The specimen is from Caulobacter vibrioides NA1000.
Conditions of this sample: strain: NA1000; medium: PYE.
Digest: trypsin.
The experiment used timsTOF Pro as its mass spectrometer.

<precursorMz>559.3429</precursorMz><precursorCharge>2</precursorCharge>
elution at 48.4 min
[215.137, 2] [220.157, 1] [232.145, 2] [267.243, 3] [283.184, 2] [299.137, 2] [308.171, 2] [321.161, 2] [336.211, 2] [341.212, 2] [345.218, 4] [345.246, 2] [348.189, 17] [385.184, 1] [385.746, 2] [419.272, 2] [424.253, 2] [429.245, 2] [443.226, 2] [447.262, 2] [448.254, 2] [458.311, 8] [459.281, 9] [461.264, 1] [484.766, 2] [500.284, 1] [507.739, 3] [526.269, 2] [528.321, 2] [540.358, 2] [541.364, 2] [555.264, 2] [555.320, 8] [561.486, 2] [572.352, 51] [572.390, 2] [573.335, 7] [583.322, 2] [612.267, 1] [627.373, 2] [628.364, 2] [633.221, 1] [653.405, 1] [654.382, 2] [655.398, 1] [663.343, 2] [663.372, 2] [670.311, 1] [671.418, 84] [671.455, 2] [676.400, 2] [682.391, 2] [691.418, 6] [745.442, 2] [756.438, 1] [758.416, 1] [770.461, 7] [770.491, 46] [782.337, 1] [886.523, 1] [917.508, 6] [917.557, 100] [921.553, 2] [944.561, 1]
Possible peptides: {"TVFVVNLLGR": "99%"}
Molecular formula: C52H88N14O13
Matched intensity: 77%
From protein: Metallophosphatase domain protein (CCNA_03353, A0A0H3CEN8)
Protein's organism: Caulobacter vibrioides
Peak labels:
[215.137, 2] [n/a] [220.157, 1] [n/a] [232.145, 2] [n/a] [267.243, 3] [n/a] [283.184, 2] [n/a] [299.137, 2] [n/a] [308.171, 2] [n/a] [321.161, 2] [n/a] [336.211, 2] [y6²⁺] [341.212, 2] [n/a] [345.218, 4] [y3] [345.246, 2] [n/a] [348.189, 17] [b3] [385.184, 1] [n/a] [385.746, 2] [y7²⁺] [419.272, 2] [n/a] [424.253, 2] [n/a] [429.245, 2] [b4-H2O] [443.226, 2] [n/a] [447.262, 2] [b4] [448.254, 2] [n/a] [458.311, 8] [y4] [459.281, 9] [y8²⁺] [461.264, 1] [n/a] [484.766, 2] [n/a] [500.284, 1] [n/a] [507.739, 3] [n/a] [526.269, 2] [n/a] [528.321, 2] [b5-H2O] [540.358, 2] [n/a] [541.364, 2] [n/a] [555.264, 2] [n/a] [555.320, 8] [y5-NH3] [561.486, 2] [n/a] [572.352, 51] [y5] [572.390, 2] [n/a] [573.335, 7] [n/a] [583.322, 2] [n/a] [612.267, 1] [n/a] [627.373, 2] [n/a] [628.364, 2] [n/a] [633.221, 1] [n/a] [653.405, 1] [n/a] [654.382, 2] [y6-NH3] [655.398, 1] [n/a] [663.343, 2] [n/a] [663.372, 2] [n/a] [670.311, 1] [n/a] [671.418, 84] [y6] [671.455, 2] [n/a] [676.400, 2] [n/a] [682.391, 2] [n/a] [691.418, 6] [n/a] [745.442, 2] [n/a] [756.438, 1] [b7-NH3] [758.416, 1] [n/a] [770.461, 7] [n/a] [770.491, 46] [y7] [782.337, 1] [n/a] [886.523, 1] [b8] [917.508, 6] [n/a] [917.557, 100] [y8] [921.553, 2] [n/a] [944.561, 1] [n/a]